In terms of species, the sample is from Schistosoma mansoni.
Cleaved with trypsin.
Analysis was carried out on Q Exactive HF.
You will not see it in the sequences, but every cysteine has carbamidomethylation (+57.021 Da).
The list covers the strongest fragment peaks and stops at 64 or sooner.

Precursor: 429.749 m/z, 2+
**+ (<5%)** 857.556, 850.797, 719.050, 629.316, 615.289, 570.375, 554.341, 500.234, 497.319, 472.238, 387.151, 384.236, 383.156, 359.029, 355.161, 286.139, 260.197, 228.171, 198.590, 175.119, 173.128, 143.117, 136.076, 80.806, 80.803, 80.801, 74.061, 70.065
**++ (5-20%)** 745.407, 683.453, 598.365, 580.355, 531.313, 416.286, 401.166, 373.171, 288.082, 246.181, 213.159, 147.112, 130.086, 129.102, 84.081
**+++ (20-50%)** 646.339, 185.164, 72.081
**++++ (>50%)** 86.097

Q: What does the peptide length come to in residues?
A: The peptide is 8 residues long.

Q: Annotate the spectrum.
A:
72.081: imm(V)
84.081: imm(K-NH3)
86.097: imm(L/I)
129.102: y1-H2O
130.086: y1-NH3
147.112: y1
185.164: a2
213.159: b2
228.171: y2-H2O
246.181: y2
286.139: internal DGL
288.082: internal DDG
387.151: internal VDDG
401.166: internal DDGL
416.286: y4
472.238: a5
500.234: b5
531.313: y5
629.316: y6-NH3
646.339: y6
745.407: y7

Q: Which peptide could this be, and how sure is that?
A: LVDDGLVK, 99%